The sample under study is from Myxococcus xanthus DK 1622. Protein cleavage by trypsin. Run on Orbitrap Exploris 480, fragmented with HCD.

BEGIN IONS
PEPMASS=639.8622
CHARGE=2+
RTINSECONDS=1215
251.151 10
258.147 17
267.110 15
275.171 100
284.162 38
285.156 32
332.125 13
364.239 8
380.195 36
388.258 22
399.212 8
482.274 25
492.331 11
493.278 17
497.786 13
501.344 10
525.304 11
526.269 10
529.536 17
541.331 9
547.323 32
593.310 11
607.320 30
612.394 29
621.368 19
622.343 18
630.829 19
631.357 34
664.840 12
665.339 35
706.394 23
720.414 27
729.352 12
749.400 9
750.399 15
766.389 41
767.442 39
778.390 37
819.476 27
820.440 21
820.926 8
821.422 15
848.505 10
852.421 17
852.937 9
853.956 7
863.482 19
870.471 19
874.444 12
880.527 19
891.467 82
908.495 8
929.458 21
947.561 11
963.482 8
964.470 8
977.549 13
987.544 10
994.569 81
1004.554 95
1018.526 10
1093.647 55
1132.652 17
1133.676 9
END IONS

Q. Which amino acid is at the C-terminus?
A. Residue: glutamine (Q).

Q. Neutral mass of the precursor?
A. Applying (m/z − 1.00728) × 2 yields 1277.710 Da.

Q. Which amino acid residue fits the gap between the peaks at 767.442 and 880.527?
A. Subtraction gives 113.085, which matches the residue mass of leucine or isoleucine (L/I) (113.084).

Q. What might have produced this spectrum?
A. GQVNLEHIIKQ (confidence 99%)

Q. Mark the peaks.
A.
  275.171 y2
  1004.554 b9
  891.467 b8
  994.569 y8
  1093.647 y9
  767.442 y6
  778.390 b7
  380.195 int. LEH
  631.357 precursor-NH3²⁺
  547.323 y9²⁺
  285.156 b3
  388.258 y3
  621.368 y5-NH3
  880.527 y7
  258.147 y2-NH3
  1132.652 b10
  493.278 int. LEHI
  267.110 int. EH
  497.786 y8²⁺
  977.549 y8-NH3
  874.444 b8-NH3
  492.331 int. HIIK
  251.151 int. HI
  501.344 y4